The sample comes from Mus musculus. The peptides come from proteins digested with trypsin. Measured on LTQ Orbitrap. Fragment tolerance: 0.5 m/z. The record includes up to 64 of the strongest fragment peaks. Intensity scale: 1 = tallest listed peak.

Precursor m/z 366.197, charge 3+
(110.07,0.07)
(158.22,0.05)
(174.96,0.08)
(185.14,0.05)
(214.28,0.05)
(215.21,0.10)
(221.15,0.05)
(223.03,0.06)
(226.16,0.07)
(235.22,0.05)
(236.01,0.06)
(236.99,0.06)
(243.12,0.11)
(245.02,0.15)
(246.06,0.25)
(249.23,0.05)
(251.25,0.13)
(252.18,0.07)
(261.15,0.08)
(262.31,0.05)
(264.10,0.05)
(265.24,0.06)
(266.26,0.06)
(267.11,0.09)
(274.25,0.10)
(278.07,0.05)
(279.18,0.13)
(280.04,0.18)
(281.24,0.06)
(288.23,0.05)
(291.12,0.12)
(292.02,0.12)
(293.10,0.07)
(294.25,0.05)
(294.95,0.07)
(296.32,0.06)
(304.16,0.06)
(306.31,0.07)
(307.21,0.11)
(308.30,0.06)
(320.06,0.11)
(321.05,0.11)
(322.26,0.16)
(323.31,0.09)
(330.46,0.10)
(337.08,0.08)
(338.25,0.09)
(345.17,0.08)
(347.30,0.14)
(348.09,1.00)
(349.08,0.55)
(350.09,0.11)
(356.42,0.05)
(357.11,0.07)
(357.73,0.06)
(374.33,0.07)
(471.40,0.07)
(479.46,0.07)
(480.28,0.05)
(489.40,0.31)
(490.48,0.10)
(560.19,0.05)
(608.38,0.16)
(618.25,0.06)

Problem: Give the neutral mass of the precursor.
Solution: M = (m/z − 1.00728) × 3 = 1095.569 Da.

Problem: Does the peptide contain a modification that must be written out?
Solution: None to report.

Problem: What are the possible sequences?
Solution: HLDIEDKAR - 99%

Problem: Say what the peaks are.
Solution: [(246.06, "y2"), (251.25, "b2"), (338.25, "a3"), (348.09, "b3-H2O"), (374.33, "y3"), (479.46, "b4"), (489.40, "y4"), (490.48, "y4 iso1"), (608.38, "b5"), (618.25, "y5")]

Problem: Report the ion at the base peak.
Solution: The peak at m/z 348.09 is assigned to b3-H2O, which represents the first 3 residues (HLD), charge 1+ after loss of water.

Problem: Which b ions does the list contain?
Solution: b2, b4 and b5.

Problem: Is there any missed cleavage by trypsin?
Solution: Count: 1. Location: after K7.